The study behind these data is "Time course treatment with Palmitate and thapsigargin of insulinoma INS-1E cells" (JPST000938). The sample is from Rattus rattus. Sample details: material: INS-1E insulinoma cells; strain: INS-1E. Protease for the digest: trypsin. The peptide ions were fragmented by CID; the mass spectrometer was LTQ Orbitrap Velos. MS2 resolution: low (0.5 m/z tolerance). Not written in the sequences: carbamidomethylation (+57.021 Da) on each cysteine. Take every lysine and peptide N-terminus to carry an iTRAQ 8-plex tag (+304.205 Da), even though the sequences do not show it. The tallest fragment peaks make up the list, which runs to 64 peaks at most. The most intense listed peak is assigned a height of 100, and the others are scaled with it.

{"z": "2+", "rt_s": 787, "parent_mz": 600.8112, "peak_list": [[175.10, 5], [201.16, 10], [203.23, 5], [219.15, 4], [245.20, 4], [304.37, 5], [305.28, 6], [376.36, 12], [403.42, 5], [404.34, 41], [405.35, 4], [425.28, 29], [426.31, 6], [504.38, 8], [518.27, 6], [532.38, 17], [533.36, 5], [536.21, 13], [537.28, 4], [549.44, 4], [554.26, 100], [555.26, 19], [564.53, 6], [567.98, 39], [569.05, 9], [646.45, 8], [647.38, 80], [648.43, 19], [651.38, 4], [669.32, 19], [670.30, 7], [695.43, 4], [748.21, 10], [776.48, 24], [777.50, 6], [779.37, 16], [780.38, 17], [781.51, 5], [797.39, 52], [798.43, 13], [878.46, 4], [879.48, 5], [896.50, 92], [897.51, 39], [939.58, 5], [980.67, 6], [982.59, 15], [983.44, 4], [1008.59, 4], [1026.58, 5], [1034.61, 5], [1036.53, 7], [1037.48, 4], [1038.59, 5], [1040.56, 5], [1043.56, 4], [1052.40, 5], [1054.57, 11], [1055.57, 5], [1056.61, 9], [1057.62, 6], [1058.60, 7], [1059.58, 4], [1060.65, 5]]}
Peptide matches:
- VQDEYSR | confident
Mods: only the fixed ones
Elemental formula: C44[13C]7H81N14[15N]O18
Calculated monoisotopic mass: 1199.6089 Da
Protein: Synaptic vesicle glycoprotein 2A (Sv2a, Q02563)
Protein positions: 37-43
Neutral mass: 1199.608 Da
Order not shown by the fragments: none
Matched peaks: 175.10 (y1); 245.20 (y2-NH3); 376.36 (a1); 404.34 (b1); 405.35 (b1 13C); 425.28 (y3); 426.31 (y3 13C); 504.38 (a2); 532.38 (b2); 533.36 (b2 13C); 536.21 (y4-H2O); 554.26 (y4); 555.26 (y4 13C); 647.38 (b3); 648.43 (b3 13C); 651.38 (y5-H2O); 669.32 (y5); 670.30 (y5 13C); 776.48 (b4); 777.50 (b4 13C); 779.37 (y6-H2O); 780.38 (y6-NH3); 781.51 (y6-NH3 13C); 797.39 (y6); 798.43 (y6 13C); 939.58 (b5); 1008.59 (b6-H2O); 1026.58 (b6)